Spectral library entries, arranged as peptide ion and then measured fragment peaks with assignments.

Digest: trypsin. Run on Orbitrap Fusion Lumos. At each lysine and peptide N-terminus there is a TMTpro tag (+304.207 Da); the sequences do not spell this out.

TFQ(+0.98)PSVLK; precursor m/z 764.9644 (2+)
<pre>
211.398 Th / 0.049
226.811 Th / 0.215
226.826 Th / 1.000
230.170 Th / 0.127
243.416 Th / 0.067
305.215 Th / 0.185 [cleaved tag]
388.287 Th / 0.081
395.192 Th / 0.060
406.261 Th / 0.120 [b1]
451.320 Th / 0.349 [y1]
480.463 Th / 0.050
482.758 Th / 0.063
548.374 Th / 0.188
553.331 Th / 0.113 [b2]
564.404 Th / 0.121 [y2]
624.329 Th / 0.055
654.381 Th / 0.077 [a3]
663.473 Th / 0.066 [y3]
682.371 Th / 0.285 [b3]
688.427 Th / 0.057
691.434 Th / 0.048
695.127 Th / 0.050
716.460 Th / 0.066
737.420 Th / 0.070
745.449 Th / 0.098
847.553 Th / 0.429 [y5]
976.599 Th / 0.058 [y6]
1069.103 Th / 0.057
1069.571 Th / 0.062
1070.089 Th / 0.060
1078.611 Th / 0.093 [b7]
1123.664 Th / 0.067 [y7]
1155.784 Th / 0.061
1292.995 Th / 0.061
1299.762 Th / 0.064
1371.802 Th / 0.258
1373.816 Th / 0.281
1374.812 Th / 0.292
</pre>
Match confidence: secure, 99%

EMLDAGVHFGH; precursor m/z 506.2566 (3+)
<pre>
110.071 Th / 0.195 [immonium H]
167.055 Th / 0.157
201.558 Th / 0.060
211.907 Th / 0.057
213.099 Th / 0.095 [y2]
226.811 Th / 0.099
226.826 Th / 0.879
242.150 Th / 0.084
249.116 Th / 0.187 [y4++]
285.135 Th / 0.113 [internal HF]
299.062 Th / 0.132
300.062 Th / 0.209
301.059 Th / 0.230
305.214 Th / 0.096 [cleaved tag]
324.144 Th / 0.083
342.157 Th / 0.082 [y3-H2O]
345.976 Th / 0.076
346.974 Th / 0.118
347.972 Th / 0.087
360.166 Th / 0.191 [y3]
400.984 Th / 0.068
401.984 Th / 0.255
418.035 Th / 0.149
418.996 Th / 0.196
419.995 Th / 0.646
434.257 Th / 1.000 [b1]
441.224 Th / 0.086 [internal GVHF]
451.321 Th / 0.138
480.221 Th / 0.096
497.226 Th / 0.309 [y4]
537.304 Th / 0.123 [a2]
548.305 Th / 0.066
565.297 Th / 0.829 [b2]
592.324 Th / 0.073
604.980 Th / 0.072
653.311 Th / 0.079 [y6]
678.382 Th / 0.091 [b3]
724.349 Th / 0.119 [y7]
745.426 Th / 0.080
785.542 Th / 0.063
793.406 Th / 0.239 [b4]
821.367 Th / 0.073 [y8-H2O]
839.375 Th / 0.115 [y8]
845.132 Th / 0.064
921.470 Th / 0.133 [b6]
1110.726 Th / 0.062
1156.007 Th / 0.080
1321.578 Th / 0.066
</pre>
Match confidence: secure, 99%

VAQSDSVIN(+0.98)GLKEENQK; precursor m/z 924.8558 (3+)
<pre>
226.816 Th / 0.360
226.832 Th / 0.131
230.170 Th / 0.333
233.185 Th / 0.045
305.214 Th / 0.241 [cleaved tag]
376.287 Th / 0.121 [a1]
388.287 Th / 0.069
404.282 Th / 0.651 [b1]
437.731 Th / 0.050
451.319 Th / 0.206 [y1]
475.319 Th / 0.252 [b2]
575.380 Th / 0.037 [a3]
579.374 Th / 0.116 [y2]
603.375 Th / 0.252 [b3]
690.413 Th / 0.061 [b4]
692.410 Th / 0.135 [y6++]
748.949 Th / 0.041 [y7++]
768.950 Th / 0.050 [y8-NH3++]
777.459 Th / 1.000 [y8++]
805.436 Th / 0.373 [b5]
822.461 Th / 0.180 [y4]
826.460 Th / 0.075 [y9-NH3++]
834.972 Th / 0.453 [y9++]
891.516 Th / 0.136 [y10++]
892.466 Th / 0.256 [b6]
918.851 Th / 0.142 [precursor-H2O+++]
951.506 Th / 0.178 [y5]
985.068 Th / 0.154
991.535 Th / 0.316 [b7]
1040.575 Th / 0.054 [b14++]
1064.538 Th / 0.043
1086.095 Th / 0.063
1104.620 Th / 0.373 [b8]
1150.122 Th / 0.050
1162.119 Th / 0.055
1185.142 Th / 0.057 [y16++]
1185.641 Th / 0.122 [y16++ 13C]
1219.646 Th / 0.534 [b9]
1234.677 Th / 0.038
1235.174 Th / 0.071
1272.196 Th / 0.093
1292.201 Th / 0.056
1297.707 Th / 0.046
1299.702 Th / 0.102
1300.707 Th / 0.169
1306.722 Th / 0.174
1308.214 Th / 0.169
1308.720 Th / 0.463
1397.790 Th / 0.192
1398.799 Th / 0.263
1496.817 Th / 0.043
1511.808 Th / 0.039
1512.818 Th / 0.104
1513.815 Th / 0.118
1514.821 Th / 0.139
1553.912 Th / 0.156 [y8]
1626.917 Th / 0.045
1668.934 Th / 0.167 [y9]
1687.854 Th / 0.049
1691.871 Th / 0.043
1782.025 Th / 0.042 [y10]
1813.992 Th / 0.063
2462.309 Th / 0.063
2464.332 Th / 0.049
</pre>
Match confidence: secure, 99%

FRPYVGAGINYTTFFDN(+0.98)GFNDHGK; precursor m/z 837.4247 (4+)
<pre>
120.081 Th / 0.285 [immonium F]
226.818 Th / 0.383
230.170 Th / 0.088
250.118 Th / 0.056
305.215 Th / 0.058 [cleaved tag]
323.203 Th / 0.463 [y3++]
363.198 Th / 0.059
380.715 Th / 0.145 [y4++]
388.287 Th / 0.059
410.169 Th / 0.056 [internal FFD]
437.738 Th / 0.216 [y5++]
451.319 Th / 0.273 [y1]
452.282 Th / 0.056 [b1]
508.341 Th / 1.000 [y2]
531.270 Th / 0.098 [y7-NH3++]
539.783 Th / 0.695 [y7++]
576.826 Th / 0.240 [b8++]
597.295 Th / 0.424 [y8++]
619.371 Th / 0.149
619.875 Th / 0.173
633.368 Th / 0.219 [b9++]
645.400 Th / 0.399 [y3]
654.810 Th / 0.155 [y9++]
690.390 Th / 0.851 [b10++]
728.346 Th / 0.140 [y10++]
728.845 Th / 0.144 [y10++ 13C]
757.923 Th / 0.099
758.425 Th / 0.136
760.427 Th / 0.166 [y4]
771.922 Th / 0.305 [b11++]
772.423 Th / 0.424 [b11++ 13C]
822.946 Th / 0.461
833.419 Th / 0.357
833.670 Th / 0.355
863.965 Th / 0.297 [b13-H2O++]
864.464 Th / 0.354 [b13-H2O++ 13C]
873.470 Th / 0.332
903.426 Th / 0.070
933.008 Th / 0.057
937.497 Th / 0.073 [b14-H2O++]
937.999 Th / 0.148 [b14-NH3++]
938.118 Th / 0.069
946.504 Th / 0.068 [b14++]
947.006 Th / 0.146 [b14++ 13C]
1059.183 Th / 0.110
1063.187 Th / 0.139
1064.182 Th / 0.160
1077.551 Th / 0.176 [b16++]
1078.053 Th / 0.281 [b16++ 13C]
1135.060 Th / 0.132 [b17++]
1135.570 Th / 0.246 [b17++ 13C]
1152.646 Th / 0.093 [b8]
1164.076 Th / 0.061
1193.574 Th / 0.065 [y8]
1194.587 Th / 0.074 [y8 13C]
1237.738 Th / 0.080 [a9]
1238.733 Th / 0.084 [a9 13C]
1265.729 Th / 0.061 [b9]
1308.615 Th / 0.109 [y9]
1352.150 Th / 0.073
1379.771 Th / 0.088 [b10]
1456.689 Th / 0.069
1644.899 Th / 0.055
2982.213 Th / 0.134
</pre>
Match confidence: secure, 99%